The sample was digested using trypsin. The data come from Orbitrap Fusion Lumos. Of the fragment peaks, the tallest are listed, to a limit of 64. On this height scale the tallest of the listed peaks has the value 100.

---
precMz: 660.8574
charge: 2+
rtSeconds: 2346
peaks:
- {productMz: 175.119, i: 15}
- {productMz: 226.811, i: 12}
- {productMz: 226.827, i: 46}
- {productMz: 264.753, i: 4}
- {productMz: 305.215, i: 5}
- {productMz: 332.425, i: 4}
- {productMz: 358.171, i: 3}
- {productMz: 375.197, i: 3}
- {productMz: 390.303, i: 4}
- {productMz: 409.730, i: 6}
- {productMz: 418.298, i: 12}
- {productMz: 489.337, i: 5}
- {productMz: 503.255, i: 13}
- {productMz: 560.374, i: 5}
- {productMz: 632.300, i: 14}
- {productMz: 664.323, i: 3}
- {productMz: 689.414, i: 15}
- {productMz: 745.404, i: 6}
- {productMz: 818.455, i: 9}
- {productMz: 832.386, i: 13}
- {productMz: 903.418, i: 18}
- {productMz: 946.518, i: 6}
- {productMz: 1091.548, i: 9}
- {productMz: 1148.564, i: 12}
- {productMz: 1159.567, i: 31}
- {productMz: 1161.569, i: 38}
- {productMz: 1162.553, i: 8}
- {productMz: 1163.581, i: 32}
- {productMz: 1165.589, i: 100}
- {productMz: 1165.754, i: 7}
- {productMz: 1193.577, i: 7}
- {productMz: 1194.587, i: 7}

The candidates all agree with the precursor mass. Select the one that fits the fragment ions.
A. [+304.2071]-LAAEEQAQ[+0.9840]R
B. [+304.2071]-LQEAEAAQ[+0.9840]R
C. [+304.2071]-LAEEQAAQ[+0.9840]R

A ([+304.2071]-LAAEEQAQ[+0.9840]R). b and y ions that find a matching peak: 12 for A, 5 for B and 7 for C.

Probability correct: 98%
Peak assignments:
175.119 → y1 +R
375.197 → y3 +AQ[+0.9840]
503.255 → y4 +Q
632.300 → y5 +E
832.386 → y7 +AE
903.418 → y8 +A
418.298 → b1 +[+304.2071]-L
489.337 → b2 +A
560.374 → b3 +A
689.414 → b4 +E
818.455 → b5 +E
946.518 → b6 +Q
358.171 → y3-NH3
390.303 → a1
305.215 → tag ion